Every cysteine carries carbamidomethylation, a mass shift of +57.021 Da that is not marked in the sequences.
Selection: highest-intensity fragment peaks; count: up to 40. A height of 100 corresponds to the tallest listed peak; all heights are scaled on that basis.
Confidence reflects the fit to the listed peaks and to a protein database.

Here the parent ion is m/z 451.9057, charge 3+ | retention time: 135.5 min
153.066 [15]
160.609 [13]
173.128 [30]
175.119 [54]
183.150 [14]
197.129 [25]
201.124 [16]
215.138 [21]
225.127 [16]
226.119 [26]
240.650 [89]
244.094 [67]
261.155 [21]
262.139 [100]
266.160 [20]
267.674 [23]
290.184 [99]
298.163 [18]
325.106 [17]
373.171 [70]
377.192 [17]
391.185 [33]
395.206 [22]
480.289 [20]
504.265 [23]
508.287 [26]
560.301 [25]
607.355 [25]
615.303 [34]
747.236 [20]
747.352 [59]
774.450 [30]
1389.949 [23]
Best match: HKELVDQLEDK
Probability correct: 99%
Mods: none
Formula: C58H96N16O21
Precursor error: +1.2 ppm
Protein match: RL13A, ribosomal protein 13A 60S large ribosomal subunit (RL13A, B8C0R3)
Position in protein: 149-159
Measured neutral mass: 1352.695 Da
Labelled peaks: 262.14: y2+, 391.19: y3+, 504.27: y4+, 747.35: y6+, 266.16: b2+, 395.21: b3+, 508.29: b4+, 607.36: b5+, 373.17: y3-H2O+, 615.30: y5-NH3+, 377.19: b3-H2O+, 480.29: a4+

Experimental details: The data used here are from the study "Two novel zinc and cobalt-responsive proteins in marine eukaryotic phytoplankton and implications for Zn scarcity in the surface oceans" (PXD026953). The sample: organism: Thalassiosira pseudonana; strain: CCMP1335; material: whole cells; treatment: cobalt added (no zinc); time: log phase; medium: EDTA-buffered trace metal seawater medium. Proteins were subjected to digestion with trypsin. Run on Q Exactive.